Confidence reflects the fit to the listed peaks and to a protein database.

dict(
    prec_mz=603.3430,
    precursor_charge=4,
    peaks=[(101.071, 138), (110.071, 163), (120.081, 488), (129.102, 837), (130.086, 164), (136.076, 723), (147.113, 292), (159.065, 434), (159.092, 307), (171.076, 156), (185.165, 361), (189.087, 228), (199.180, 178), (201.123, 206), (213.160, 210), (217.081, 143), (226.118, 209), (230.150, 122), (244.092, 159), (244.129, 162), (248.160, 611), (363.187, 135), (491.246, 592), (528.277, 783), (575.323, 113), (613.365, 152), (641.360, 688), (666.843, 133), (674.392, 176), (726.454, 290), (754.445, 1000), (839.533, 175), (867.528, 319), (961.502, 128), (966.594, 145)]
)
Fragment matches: 101.071: Q immonium, 129.102: y1-H2O, 130.086: y1-NH3, 147.113: y1, 185.165: internal IV-CO, 189.087: internal DT-CO, 213.160: internal IV, 217.081: internal DT, 230.150: y2-H2O, 244.092: internal QD, 244.129: internal DK, 248.160: y2, 363.187: y3, 491.246: y5, 528.277: b4, 613.365: a5, 641.360: b5, 726.454: a6, 754.445: b6, 839.533: a7, 867.528: b7, 966.594: b8
Possible identities:
- RLEEILIVIDKQDQIIGADTK: 90%
Modifications: none; Molecular formula: C106H184N28O35; Calculated monoisotopic mass: 2409.3479 Da; Matched intensity: 69%; Bond coverage: 9 of 20; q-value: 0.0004; Order taken from the database: R1-E4, I9-I16, G17-A18

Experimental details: The sample analysed here came from Rattus norvegicus. Digestion of the proteins employed trypsin.